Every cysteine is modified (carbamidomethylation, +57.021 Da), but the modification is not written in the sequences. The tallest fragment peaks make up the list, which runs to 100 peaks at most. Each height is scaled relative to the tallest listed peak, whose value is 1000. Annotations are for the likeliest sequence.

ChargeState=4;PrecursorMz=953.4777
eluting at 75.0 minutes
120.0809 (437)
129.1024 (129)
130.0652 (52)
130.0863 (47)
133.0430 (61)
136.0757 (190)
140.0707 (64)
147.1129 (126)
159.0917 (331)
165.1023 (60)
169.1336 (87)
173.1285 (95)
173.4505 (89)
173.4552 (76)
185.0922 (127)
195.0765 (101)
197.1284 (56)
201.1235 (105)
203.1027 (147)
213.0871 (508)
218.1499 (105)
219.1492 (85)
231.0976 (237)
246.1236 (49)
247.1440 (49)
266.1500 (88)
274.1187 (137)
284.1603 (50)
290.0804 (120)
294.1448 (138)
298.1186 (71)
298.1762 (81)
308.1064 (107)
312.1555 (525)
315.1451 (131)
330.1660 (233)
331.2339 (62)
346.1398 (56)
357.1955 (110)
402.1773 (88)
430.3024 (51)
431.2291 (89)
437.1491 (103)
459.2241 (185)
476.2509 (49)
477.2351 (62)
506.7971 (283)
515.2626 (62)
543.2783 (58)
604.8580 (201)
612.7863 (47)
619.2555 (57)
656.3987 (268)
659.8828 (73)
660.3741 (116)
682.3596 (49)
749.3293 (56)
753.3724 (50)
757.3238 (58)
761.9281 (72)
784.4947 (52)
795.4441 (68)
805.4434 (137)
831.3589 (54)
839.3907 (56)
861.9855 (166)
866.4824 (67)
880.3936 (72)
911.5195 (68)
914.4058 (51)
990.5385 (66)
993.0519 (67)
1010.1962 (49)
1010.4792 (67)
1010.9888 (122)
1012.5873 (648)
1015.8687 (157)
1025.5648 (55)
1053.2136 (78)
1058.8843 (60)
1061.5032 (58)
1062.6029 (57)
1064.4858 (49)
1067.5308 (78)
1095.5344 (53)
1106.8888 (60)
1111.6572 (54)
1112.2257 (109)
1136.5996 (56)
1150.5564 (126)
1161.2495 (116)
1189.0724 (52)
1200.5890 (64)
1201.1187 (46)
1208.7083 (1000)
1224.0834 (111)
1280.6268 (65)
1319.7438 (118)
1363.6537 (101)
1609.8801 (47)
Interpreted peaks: imm. F at 120.0809; y1-H2O at 129.1024; y1-NH3 at 130.0863; imm. C(cam) at 133.0430; imm. Y at 136.0757; y1 at 147.1129; imm. W at 159.0917; int(PV-CO) at 169.1336; int(PV) at 197.1284; y2-NH3 at 201.1235; a2 at 203.1027; b2-H2O at 213.0871; y2 at 218.1499; int(VF-CO) at 219.1492; b2 at 231.0976; int(SW-CO) at 246.1236; int(VF) at 247.1440; int(SW) at 274.1187; int(CE) at 290.0804; int(FC) at 308.1064; b3-H2O at 312.1555; int(WQ) at 315.1451; b3 at 330.1660; y3 at 331.2339; int(PMK) at 357.1955; int(SWQ) at 402.1773; y4 at 430.3024; int(FCE) at 437.1491; b4-H2O at 459.2241; b4 at 477.2351; y9++ at 506.7971; int(LSWQ) at 515.2626; y11++ at 604.8580; b5-H2O at 619.2555; y6 at 656.3987; y12-H2O++ at 659.8828; y12-NH3++ at 660.3741; int(PMKPEV) at 682.3596; y13++ at 761.9281; y7 at 784.4947; y14++ at 805.4434; y15++ at 861.9855; y16++ at 911.5195; y17++ at 993.0519; y9 at 1012.5873; y27+++ at 1015.8687; y28+++ at 1058.8843; y10 at 1111.6572; y29+++ at 1112.2257; y30+++ at 1161.2495; y11 at 1208.7083; y12-NH3 at 1319.7438; y14 at 1609.8801
ID: ETVFCEPIGHIQENGDYVLSWQPVPMKPEVLAK - near certain
Mods: only the fixed ones
Formula: C173H264N42O51S2
Calculated monoisotopic mass: 3809.8797 Da
Precursor error: +0.5 ppm
Matched intensity: 72%
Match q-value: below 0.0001
Taxon: Sulfurospirillum multivorans
Neutral mass: 3809.882 Da
Order taken from the database: E1-T2, P7-D16, W21-Q22, P25-M26, P28-E29

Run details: Organisms in this study: Sulfurospirillum multivorans and Sulfurospirillum cavolei NBRC 109482. Sample conditions: material: cells; extract: crude extract, short SDS gel cleanup. Digestion of the proteins employed trypsin. Instrument: Orbitrap Fusion; fragmentation: HCD.